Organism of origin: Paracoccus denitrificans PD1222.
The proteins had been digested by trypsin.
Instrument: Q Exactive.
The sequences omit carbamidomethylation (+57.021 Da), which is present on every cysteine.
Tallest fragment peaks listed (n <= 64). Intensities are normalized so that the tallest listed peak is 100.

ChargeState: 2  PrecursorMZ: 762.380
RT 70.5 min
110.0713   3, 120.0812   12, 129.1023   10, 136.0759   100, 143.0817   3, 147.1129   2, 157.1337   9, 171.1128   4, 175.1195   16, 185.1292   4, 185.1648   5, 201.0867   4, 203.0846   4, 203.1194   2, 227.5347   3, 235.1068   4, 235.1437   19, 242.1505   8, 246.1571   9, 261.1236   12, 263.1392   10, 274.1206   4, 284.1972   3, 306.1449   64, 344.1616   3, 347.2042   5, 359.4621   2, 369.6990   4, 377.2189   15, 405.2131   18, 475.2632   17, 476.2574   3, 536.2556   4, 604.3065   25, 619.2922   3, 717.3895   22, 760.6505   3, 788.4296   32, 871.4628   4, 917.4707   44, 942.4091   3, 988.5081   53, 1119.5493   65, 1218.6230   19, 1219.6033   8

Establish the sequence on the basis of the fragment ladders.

Charge 2+ and m/z 762.380 put the neutral mass of the precursor at 1522.745 Da.

The y ladder begins at 19.018 (water plus a proton) and is read from the C-terminus:
y1 175.1195: +156.1017 = R
y2 246.1571: +71.0376 = A
y3 347.2042: +101.0471 = T
y4 475.2632: +128.0590 = Q
y5 604.3065: +129.0433 = E
y6 717.3895: +113.0830 = L/I
y7 788.4296: +71.0401 = A
y8 917.4707: +129.0411 = E
y9 988.5081: +71.0374 = A
y10 1119.5493: +131.0412 = M
y11 1218.6230: +99.0737 = V
Difference between MH+ and the last y ion: 305.13 = an open gap

b series, read from the N-terminus, beginning at a proton (1.007):
b2 143.0817: +142.0744 = perhaps A + A
b3 306.1449: +163.0632 = Y
b4 405.2131: +99.0682 = V
b5 536.2556: +131.0425 = M

Combined: [142.0744]YVMAEALEQTAR. These steps give only the mass of each gap. Any L could be I.

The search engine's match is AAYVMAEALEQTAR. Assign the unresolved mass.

142.0744: AA, 142.074 by calculation
Peptide mass: 1522.745 Da (calculated).

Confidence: 99%
Identified fragments: y1 at 175.1195 | y2 at 246.1571 | y3 at 347.2042 | y4 at 475.2632 | y5 at 604.3065 | y6 at 717.3895 | y7 at 788.4296 | y8 at 917.4707 | y9 at 988.5081 | y10 at 1119.5493 | y11 at 1218.6230 | b2 at 143.0817 | b3 at 306.1449 | b4 at 405.2131 | b5 at 536.2556 | a4 at 377.2189 | internal-AL-CO at 157.1337 | internal-AL at 185.1292 | internal-AE at 201.0867 | internal-MA at 203.0846 | internal-AY at 235.1068 | internal-YV-CO at 235.1437 | internal-YV at 263.1392 | Y immonium at 136.0759